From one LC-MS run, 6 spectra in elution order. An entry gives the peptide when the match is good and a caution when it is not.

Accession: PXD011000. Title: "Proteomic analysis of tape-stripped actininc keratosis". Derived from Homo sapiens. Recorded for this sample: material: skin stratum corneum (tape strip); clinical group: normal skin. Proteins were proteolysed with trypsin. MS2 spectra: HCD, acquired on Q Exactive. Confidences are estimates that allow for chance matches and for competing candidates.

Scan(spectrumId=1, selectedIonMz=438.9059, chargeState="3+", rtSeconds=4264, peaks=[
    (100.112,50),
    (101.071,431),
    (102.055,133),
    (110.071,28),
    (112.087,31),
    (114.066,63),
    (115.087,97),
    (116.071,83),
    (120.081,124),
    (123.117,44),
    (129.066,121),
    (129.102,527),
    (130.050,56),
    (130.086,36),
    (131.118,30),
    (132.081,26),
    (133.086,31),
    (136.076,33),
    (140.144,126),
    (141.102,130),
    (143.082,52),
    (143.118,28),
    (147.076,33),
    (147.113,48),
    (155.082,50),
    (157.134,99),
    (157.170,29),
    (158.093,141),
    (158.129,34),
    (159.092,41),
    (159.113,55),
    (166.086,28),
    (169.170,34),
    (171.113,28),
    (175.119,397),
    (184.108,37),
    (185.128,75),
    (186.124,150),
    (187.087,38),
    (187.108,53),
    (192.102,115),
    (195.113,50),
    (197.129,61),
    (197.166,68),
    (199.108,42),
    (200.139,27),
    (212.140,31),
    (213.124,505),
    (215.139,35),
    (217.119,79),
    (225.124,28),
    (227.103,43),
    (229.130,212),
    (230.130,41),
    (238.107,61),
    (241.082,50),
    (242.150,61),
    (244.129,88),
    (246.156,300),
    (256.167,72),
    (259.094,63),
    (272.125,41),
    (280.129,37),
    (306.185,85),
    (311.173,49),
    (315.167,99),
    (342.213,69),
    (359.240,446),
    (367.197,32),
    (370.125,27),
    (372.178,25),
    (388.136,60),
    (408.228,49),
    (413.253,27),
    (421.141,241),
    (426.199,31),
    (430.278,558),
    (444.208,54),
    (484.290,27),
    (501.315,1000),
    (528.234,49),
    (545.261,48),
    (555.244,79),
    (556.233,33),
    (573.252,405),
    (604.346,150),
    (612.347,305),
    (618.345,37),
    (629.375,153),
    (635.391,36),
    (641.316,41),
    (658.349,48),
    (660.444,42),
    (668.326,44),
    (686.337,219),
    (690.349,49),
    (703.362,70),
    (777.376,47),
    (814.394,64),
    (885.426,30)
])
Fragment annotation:
101.071  imm Q
102.055  imm E
112.087  imm R-NH3
115.087  internal-AA-CO
143.082  internal-AA
157.134  internal-AL-CO
158.093  y1-NH3
158.129  a1
175.119  y1
185.128  internal-AL
186.124  b1
229.130  y2-NH3
241.082  internal-EE-H2O
242.150  internal-LQ
246.156  y2
256.167  internal-AAL
259.094  internal-EE
315.167  b2
342.213  y3-NH3
359.240  y3
370.125  internal-EEE-H2O
372.178  internal-EEL
388.136  internal-EEE
413.253  y4-NH3
426.199  b3-H2O
430.278  y4
444.208  b3
484.290  y5-NH3
501.315  y5
545.261  a4
555.244  b4-H2O
573.252  b4
612.347  y6-NH3
629.375  y6
668.326  b5-H2O
686.337  b5
814.394  b6
885.426  b7
Matches:
  (cam)-KEEELQAALAR, possible, 60%
  KE(cam)EELQAALAR, unlikely, 10%
  other, unlikely, 30%
The site of the modification is ambiguous.
Neutral mass: 1313.696 Da

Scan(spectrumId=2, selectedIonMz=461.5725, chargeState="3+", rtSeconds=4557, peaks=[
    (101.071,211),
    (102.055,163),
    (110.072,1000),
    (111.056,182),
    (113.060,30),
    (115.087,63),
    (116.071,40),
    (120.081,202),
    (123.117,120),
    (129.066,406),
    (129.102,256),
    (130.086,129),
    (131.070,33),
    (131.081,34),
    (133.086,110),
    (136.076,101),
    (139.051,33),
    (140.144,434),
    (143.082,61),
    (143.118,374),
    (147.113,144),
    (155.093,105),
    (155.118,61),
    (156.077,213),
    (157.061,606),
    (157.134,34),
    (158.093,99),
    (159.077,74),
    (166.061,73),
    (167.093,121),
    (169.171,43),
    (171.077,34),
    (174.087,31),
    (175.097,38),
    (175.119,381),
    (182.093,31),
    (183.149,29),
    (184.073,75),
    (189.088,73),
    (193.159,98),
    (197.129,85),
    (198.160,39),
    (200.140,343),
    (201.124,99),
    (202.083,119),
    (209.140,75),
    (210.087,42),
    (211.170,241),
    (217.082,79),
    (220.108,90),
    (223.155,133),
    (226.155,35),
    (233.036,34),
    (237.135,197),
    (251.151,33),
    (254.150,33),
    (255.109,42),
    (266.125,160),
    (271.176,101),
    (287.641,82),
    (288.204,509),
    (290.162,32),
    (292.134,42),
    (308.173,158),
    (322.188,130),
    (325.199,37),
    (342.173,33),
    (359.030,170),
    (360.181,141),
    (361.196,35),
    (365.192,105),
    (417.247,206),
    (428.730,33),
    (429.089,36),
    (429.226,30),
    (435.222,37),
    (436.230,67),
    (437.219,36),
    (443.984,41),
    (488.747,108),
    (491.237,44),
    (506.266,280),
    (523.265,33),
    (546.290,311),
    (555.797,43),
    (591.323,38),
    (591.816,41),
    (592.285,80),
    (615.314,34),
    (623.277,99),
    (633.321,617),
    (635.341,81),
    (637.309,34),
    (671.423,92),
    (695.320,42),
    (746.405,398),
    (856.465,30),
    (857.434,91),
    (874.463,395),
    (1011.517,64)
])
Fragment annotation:
101.071  imm Q
102.055  imm E
110.072  imm H
158.093  y1-NH3
174.087  a2
175.119  y1
184.073  b2-H2O
202.083  b2
255.109  b3-H2O
271.176  y2-NH3
288.204  y2
308.173  internal-AVH
365.192  y6-NH3^2+
417.247  y3
428.730  y7-H2O^2+
429.226  y7-NH3^2+
436.230  internal-AVHQ
491.237  b5-H2O
506.266  y8^2+
546.290  y4
555.797  y9^2+
591.323  y10^2+
615.314  y5-H2O
633.321  y5
637.309  b6
746.405  y6
857.434  y7-NH3
874.463  y7
1011.517  y8
Matches:
  (cam)-GSAVHQLSEELR, likely, 70%
  other, unlikely, 30%
Neutral mass: 1381.696 Da

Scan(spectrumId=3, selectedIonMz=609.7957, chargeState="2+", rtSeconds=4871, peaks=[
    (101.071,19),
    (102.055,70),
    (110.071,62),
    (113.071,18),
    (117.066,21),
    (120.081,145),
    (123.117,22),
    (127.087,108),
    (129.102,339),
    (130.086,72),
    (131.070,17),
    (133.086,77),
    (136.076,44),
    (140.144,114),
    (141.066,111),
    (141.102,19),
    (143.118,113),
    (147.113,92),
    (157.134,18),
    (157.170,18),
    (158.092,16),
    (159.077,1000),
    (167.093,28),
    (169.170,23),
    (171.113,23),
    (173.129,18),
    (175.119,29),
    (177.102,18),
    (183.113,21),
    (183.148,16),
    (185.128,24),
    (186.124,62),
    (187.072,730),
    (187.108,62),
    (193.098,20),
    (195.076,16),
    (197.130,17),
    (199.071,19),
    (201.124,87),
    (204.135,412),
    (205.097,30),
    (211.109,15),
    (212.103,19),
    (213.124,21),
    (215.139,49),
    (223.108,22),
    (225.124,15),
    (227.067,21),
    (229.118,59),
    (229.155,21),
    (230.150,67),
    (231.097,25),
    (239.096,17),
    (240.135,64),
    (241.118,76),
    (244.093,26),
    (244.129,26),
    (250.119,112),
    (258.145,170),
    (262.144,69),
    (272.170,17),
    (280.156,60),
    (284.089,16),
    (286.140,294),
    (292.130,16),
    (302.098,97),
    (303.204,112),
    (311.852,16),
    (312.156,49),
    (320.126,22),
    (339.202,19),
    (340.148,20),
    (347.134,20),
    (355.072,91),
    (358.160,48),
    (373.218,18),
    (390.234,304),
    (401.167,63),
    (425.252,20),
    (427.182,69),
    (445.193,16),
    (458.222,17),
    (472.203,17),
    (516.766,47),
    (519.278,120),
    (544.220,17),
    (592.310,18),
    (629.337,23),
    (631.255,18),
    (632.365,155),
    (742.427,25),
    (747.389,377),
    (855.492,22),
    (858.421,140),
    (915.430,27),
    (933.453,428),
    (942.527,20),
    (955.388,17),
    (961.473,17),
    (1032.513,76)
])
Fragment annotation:
102.055  imm E
129.102  y1-H2O
130.086  y1-NH3
143.118  internal-AV-CO
147.113  y1
159.077  a2
171.113  internal-AV
186.124  y2-H2O
187.072  b2
187.108  y2-NH3
201.124  internal-DL-CO
204.135  y2
229.118  internal-DL
244.129  internal-SVG
258.145  a3
284.089  internal-E(cam)D-H2O
286.140  b3
302.098  internal-E(cam)D
303.204  y3
340.148  internal-DLE-H2O
358.160  internal-DLE
390.234  y4
401.167  internal-VE(cam)D
445.193  internal-DLES
458.222  y8-H2O^2+
472.203  b4
516.766  y9^2+
519.278  y5
632.365  y6
747.389  y7
933.453  y8
1032.513  y9
Matches:
  DAVE(cam)DLESVGK, probable, 90%
PTMs: carbamidomethylation on E4; Organism: Homo sapiens; Neutral mass: 1217.577 Da; Residues whose order the peaks leave open: D1-A2

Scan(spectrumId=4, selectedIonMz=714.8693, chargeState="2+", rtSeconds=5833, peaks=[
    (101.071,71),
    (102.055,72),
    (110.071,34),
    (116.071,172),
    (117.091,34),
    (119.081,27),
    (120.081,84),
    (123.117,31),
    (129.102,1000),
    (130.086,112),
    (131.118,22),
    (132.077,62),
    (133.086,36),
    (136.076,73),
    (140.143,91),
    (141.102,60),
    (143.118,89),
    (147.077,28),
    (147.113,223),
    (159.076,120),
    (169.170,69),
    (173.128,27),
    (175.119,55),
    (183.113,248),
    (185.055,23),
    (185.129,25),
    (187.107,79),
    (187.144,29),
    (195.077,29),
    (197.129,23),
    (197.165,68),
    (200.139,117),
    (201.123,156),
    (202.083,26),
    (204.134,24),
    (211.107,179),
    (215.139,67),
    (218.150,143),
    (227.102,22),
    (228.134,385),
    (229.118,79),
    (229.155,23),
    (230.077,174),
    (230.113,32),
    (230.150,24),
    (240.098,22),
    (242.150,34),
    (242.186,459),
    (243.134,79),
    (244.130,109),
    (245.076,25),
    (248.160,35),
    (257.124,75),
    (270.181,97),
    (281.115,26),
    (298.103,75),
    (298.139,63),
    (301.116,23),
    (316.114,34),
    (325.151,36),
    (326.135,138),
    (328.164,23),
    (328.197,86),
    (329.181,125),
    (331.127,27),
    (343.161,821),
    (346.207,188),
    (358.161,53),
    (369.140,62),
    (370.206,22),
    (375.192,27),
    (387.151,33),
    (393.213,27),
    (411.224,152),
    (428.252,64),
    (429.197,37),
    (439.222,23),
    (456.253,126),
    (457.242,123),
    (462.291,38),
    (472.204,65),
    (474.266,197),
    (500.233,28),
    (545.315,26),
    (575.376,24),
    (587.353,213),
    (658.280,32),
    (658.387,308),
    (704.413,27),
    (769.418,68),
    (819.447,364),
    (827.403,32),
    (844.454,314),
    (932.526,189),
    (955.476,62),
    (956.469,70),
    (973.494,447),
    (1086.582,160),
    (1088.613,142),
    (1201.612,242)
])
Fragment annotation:
101.071  imm Q
102.055  imm E
129.102  y1-H2O
130.086  y1-NH3
147.113  y1
185.129  internal-AL
200.139  a2
201.123  y2-NH3
202.083  internal-ND-CO
211.107  b2-NH3
215.139  internal-LE-CO
218.150  y2
228.134  b2
229.118  internal-DL
230.077  internal-ND
242.150  internal-LQ
243.134  internal-LE
257.124  internal-QQ
298.103  internal-EE(cam)-H2O
316.114  internal-EE(cam)
325.151  b3-H2O
326.135  b3-NH3
328.164  internal-QQA
328.197  y3-H2O
329.181  y3-NH3
343.161  b3
346.207  y3
358.161  internal-DLE
369.140  internal-EE(cam)A-H2O
370.206  internal-LQQ
387.151  internal-EE(cam)A
428.252  a4
429.197  internal-LEE(cam)
439.222  b4-NH3
456.253  b4
457.242  y4-NH3
472.204  internal-NDLE
474.266  y4
500.233  internal-LEE(cam)A
587.353  y5
658.387  y6
844.454  y7
955.476  b8
956.469  y8-NH3
973.494  y8
1086.582  y9
1201.612  y10
Matches:
  LNDLEE(cam)ALQQAK, likely, 65%
  LNDLE(cam)EALQQAK, unlikely, 10%
  other, unlikely, 25%
The site of the modification is ambiguous.
Neutral mass: 1427.724 Da

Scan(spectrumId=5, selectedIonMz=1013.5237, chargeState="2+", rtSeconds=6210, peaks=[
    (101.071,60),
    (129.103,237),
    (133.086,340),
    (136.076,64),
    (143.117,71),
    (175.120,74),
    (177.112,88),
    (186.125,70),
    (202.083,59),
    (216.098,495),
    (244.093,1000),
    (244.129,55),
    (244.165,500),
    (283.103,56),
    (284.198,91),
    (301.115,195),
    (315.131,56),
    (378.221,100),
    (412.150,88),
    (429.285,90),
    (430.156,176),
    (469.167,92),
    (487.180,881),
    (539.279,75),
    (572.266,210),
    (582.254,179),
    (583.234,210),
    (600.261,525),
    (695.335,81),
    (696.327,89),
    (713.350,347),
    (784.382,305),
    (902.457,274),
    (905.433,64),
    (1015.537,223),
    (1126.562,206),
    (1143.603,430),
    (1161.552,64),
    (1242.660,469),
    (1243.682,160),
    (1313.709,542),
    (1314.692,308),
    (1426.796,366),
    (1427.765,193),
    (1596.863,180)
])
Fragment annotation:
101.071  imm Q
129.103  y1-H2O
186.125  internal-GK
216.098  a2
244.093  b2
244.165  y2
283.103  b3-H2O
284.198  internal-GLL
301.115  b3
315.131  internal-QEG
412.150  b4-H2O
429.285  y4
430.156  b4
469.167  b5-H2O
487.180  b5
572.266  a6
582.254  b6-H2O
600.261  b6
695.335  b7-H2O
713.350  b7
784.382  b8
902.457  y8
1015.537  y9
1126.562  y10-NH3
1143.603  y10
1242.660  y11
1313.709  y12
1426.796  y13
Matches:
  D(cam)AGEGLLAVQITDQEGKPK, unlikely, 35%
  (cam)-DAGEGLLAVQITDQEGKPK, unlikely, 10%
  other, possible, 55%
The site of the modification is ambiguous.
Neutral mass: 2025.033 Da

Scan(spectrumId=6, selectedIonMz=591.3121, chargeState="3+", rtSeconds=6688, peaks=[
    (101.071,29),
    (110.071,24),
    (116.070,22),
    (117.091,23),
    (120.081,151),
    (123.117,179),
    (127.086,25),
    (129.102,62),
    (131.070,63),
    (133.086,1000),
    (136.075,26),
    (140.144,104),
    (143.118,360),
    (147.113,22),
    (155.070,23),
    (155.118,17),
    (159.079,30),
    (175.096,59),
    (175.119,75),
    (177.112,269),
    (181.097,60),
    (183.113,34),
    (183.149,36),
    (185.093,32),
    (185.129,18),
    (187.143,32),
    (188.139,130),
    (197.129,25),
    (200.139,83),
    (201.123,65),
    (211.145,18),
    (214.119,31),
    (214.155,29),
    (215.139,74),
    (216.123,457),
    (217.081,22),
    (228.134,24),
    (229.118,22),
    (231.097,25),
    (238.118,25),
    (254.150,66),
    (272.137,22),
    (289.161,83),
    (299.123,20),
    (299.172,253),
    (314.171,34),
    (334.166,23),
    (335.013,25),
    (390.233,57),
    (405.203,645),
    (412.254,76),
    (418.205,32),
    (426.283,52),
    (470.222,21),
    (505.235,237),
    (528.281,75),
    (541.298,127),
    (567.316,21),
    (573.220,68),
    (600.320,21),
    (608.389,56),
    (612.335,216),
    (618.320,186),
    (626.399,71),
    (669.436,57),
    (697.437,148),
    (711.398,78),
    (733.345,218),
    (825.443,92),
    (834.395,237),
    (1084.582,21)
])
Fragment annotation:
101.071  imm Q
143.118  a1
175.119  y1
272.137  y2-NH3
289.161  y2
299.172  b2
314.171  internal-LEA
412.254  b3
418.205  y3
505.235  y4
541.298  b4
612.335  b5
618.320  y5
711.398  b6
733.345  y6
825.443  b7
834.395  y7
Matches:
  (cam)-LQLEAVNITDLSENR, likely, 75%
  other, unlikely, 25%
Neutral mass: 1770.914 Da